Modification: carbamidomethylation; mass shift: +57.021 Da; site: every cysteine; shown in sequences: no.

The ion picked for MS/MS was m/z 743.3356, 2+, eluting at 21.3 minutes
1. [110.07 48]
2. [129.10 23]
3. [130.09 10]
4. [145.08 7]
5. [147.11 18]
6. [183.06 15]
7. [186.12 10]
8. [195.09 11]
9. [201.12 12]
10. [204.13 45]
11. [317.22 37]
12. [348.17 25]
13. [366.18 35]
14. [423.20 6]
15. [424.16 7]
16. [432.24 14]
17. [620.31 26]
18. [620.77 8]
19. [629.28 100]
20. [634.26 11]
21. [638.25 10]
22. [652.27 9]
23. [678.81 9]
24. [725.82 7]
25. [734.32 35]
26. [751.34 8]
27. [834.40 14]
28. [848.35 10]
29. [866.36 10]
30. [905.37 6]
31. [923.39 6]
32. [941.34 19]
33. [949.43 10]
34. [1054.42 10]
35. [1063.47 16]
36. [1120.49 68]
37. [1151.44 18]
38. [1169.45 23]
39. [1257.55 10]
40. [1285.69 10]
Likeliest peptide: EVHGNDVDGMDLGK
P(correct): 99%
Also possible: nothing close
Monoisotopic mass: 1484.6566 Da
Error: +0.1 ppm
Share of listed intensity explained: 90%
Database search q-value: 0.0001
Protein: Myozenin-2 (MYOZ2, Q9NPC6)
Residues: 21-34
Observed mass: 1484.657 Da
Residues the ladder does not order: G9-M10
Matched peaks: 147.11 (y1) | 204.13 (y2) | 317.22 (y3) | 432.24 (y4) | 620.31 (y6) | 834.40 (y8) | 949.43 (y9) | 1063.47 (y10) | 1120.49 (y11) | 1257.55 (y12) | 629.28 (y12(2+)) | 678.81 (y13(2+)) | 366.18 (b3) | 423.20 (b4) | 652.27 (b6) | 751.34 (b7) | 866.36 (b8) | 1054.42 (b10) | 1169.45 (b11) | 129.10 (y1-H2O) | 130.09 (y1-NH3) | 186.12 (y2-H2O) | 620.77 (y12-NH3(2+)) | 348.17 (b3-H2O) | 634.26 (b6-H2O) | 848.35 (b8-H2O) | 905.37 (b9-H2O) | 1151.44 (b11-H2O) | 201.12 (a2) | 734.32 (prec-H2O(2+)) | 195.09 (int(HG)) | 424.16 (int(HGND)) | 110.07 (imm. H)

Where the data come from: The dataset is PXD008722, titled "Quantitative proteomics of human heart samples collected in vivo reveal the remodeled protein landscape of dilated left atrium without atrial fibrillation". The sample was taken from Homo sapiens. Recorded for this sample: material: right atrium biopsy; clinical group: mitral valve regurgitation; fraction: 8. Proteolysis: trypsin. MS2 spectra: HCD, acquired on Q Exactive.